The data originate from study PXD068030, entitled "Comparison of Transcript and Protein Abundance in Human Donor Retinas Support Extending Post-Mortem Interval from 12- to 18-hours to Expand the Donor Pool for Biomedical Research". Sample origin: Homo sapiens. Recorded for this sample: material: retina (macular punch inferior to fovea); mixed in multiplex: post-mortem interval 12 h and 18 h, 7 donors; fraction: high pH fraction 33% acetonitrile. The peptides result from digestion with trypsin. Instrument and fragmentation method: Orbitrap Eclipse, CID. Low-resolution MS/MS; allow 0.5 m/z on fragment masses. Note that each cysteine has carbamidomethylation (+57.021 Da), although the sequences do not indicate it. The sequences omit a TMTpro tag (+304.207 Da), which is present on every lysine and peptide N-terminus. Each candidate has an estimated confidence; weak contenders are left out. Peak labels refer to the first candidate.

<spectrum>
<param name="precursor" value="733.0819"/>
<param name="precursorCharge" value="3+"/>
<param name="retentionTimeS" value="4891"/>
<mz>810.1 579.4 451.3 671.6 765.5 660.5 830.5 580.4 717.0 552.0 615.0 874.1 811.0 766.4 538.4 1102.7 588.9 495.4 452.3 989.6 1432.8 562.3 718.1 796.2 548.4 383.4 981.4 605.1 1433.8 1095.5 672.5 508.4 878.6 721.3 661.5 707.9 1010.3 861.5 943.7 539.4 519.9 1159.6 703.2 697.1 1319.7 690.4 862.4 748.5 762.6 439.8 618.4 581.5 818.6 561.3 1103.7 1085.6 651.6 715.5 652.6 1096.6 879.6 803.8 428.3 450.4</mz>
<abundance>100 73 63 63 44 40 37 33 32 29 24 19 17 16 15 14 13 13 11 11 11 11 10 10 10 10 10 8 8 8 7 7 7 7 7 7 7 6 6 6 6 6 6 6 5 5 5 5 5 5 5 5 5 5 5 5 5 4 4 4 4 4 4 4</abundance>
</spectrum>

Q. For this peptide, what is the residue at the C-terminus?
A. Lysine [K].

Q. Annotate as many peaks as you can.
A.
y_1 +K: 451.3
y_2 +Q: 579.4
y_3 +W: 765.5
y_3^2: 383.4
y_4 +L: 878.6
y_4^2: 439.8
y_5^2 +C: 519.9
y_6 +G: 1095.5
y_6^2: 548.4
y_7^2 +L: 605.1
b_3 +TVL: 618.4
b_6 +DQQ: 989.6
b_6^2: 495.4
b_7 +L: 1102.7
b_7^2: 552.0
b_8 +G: 1159.6
b_9 +C: 1319.7
b_9^2: 660.5
b_10 +L: 1432.8
b_10^2: 717.0
b_11^2 +W: 810.1
b_12^2 +Q: 874.1
y_2-18: 561.3
y_2-17: 562.3
y_3-17: 748.5
b_4-18: 715.5
b_7-17: 1085.6
b_10-18^2: 707.9
y_1+i: 452.3
y_3+i: 766.4
y_4+i: 879.6
y_6+i: 1096.6
b_7+i: 1103.7
b_10+i: 1433.8

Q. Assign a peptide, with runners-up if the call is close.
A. TVLDQQLGCLWQK
P(correct): 99%

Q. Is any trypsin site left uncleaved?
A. No site was missed.

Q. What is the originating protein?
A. WD repeat-containing protein 1 (WDR1, O75083), residues 277 to 289.

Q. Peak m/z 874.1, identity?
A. Identity of m/z 874.1: b_12^2 - the first 12 residues (TVLDQQLGCLWQ), charge 2+.